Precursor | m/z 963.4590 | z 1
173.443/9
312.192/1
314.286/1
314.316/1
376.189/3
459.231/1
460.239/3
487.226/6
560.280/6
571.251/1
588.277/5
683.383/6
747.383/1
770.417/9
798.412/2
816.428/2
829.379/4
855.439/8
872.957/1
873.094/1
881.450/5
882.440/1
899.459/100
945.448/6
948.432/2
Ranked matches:
- SEGGRTPLM[+15.9949] | 0.90
Modified residues: oxidation on M9
Calculated monoisotopic mass: 962.4491 Da
Precursor mass error: +2.7 ppm
Explained intensity: 79%
Cleavages seen: 4 of 8
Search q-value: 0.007
Measured neutral mass: 962.452 Da
Order not fixed by the main ion series: S1-E2, G3-R5, P7-L8
Fragment annotation: 312.192 y3-CH4SO, 376.189 y3, 459.231 y4-H2O, 487.226 b5, 560.280 a6, 571.251 b6-NH3, 588.277 b6, 683.383 y7-CH4SO, 747.383 y7, 770.417 a8, 798.412 b8, 899.459 precursor-CH4SO, 945.448 precursor-H2O

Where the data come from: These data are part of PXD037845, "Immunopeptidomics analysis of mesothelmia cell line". The sample analysed here came from Homo sapiens. Digestion protocol: none (no protease). Mass spectrometer: Orbitrap Fusion.